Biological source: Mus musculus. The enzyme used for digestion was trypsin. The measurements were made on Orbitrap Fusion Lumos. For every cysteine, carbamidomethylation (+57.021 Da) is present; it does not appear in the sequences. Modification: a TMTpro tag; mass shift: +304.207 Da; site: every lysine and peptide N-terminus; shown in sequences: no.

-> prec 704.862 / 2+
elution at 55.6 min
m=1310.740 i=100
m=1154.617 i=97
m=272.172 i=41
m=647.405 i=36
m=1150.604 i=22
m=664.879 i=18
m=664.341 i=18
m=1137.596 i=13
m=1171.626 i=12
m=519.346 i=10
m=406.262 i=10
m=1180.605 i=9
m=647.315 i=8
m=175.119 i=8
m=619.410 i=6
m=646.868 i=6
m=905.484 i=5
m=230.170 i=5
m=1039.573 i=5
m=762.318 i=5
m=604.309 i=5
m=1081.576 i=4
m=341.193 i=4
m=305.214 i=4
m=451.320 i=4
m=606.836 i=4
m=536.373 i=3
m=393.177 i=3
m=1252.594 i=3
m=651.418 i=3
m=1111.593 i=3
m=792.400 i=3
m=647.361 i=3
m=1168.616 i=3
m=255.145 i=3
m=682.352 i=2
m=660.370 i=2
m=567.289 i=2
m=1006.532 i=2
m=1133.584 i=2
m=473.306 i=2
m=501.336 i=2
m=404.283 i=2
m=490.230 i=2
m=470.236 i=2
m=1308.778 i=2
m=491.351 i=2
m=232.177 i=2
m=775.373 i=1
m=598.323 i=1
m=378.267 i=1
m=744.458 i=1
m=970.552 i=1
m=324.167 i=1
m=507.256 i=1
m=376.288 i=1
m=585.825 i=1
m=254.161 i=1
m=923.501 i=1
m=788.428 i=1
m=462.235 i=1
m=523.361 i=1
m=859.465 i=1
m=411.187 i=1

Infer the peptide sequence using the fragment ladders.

Precursor m/z 704.862, charge 2+, neutral mass 1407.709 Da.

The y series is read from the C-terminus and starts from water plus a proton (19.018):
y1 175.119: +156.101 = R
y2 272.172: +97.053 = P
y ion 762.318: +490.146 = a gap (residues unknown)
What remains between the final y ion and the whole peptide (MH+)? 646.40 = a gap that may be R + W, after taking off the terminal +304.21 (this step gives no order)

b series read N-terminus first; origin at a proton (1.007):
b1 406.262: +405.255 = T with the terminal +304.21
b2 519.346: +113.084 = L/I
b3 647.405: +128.059 = Q
b4 744.458: +97.053 = P
b6 970.552: +226.094 = a gap that may be E + P (this step gives no order)
From the end of the b ladder to the whole peptide (MH+, less water): 420.15 = a gap (residues unknown)

b 970.552 plus y 272.172 differs from the neutral mass plus two protons by 167.00 = S(+79.97)

So far the sequence reads TLQP[gap 226.094]S[Phospho]PR, with masses in place of the unread parts. Mass does not tell L from I, so L stands for either.

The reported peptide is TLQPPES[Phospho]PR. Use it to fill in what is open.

226.094: PE, 226.095 by calculation
The whole peptide comes to 1407.708 Da, against 1407.709 measured.

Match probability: 0.99
Assignments:
m/z 175.119: y_1
m/z 272.172: y_2
m/z 762.318: y_6
m/z 406.262: b_1
m/z 519.346: b_2
m/z 647.405: b_3
m/z 744.458: b_4
m/z 970.552: b_6
m/z 254.161: y_2-H2O
m/z 255.145: y_2-NH3
m/z 341.193: y_3-H3PO4
m/z 470.236: y_4-H3PO4
m/z 567.289: y_5-H3PO4
m/z 664.341: y_6-H3PO4
m/z 792.400: y_7-H3PO4
m/z 905.484: y_8-H3PO4
m/z 501.336: b_2-H2O
m/z 1039.573: b_7-H3PO4
m/z 378.267: a_1
m/z 491.351: a_2
m/z 619.410: a_3
m/z 305.214: tag ion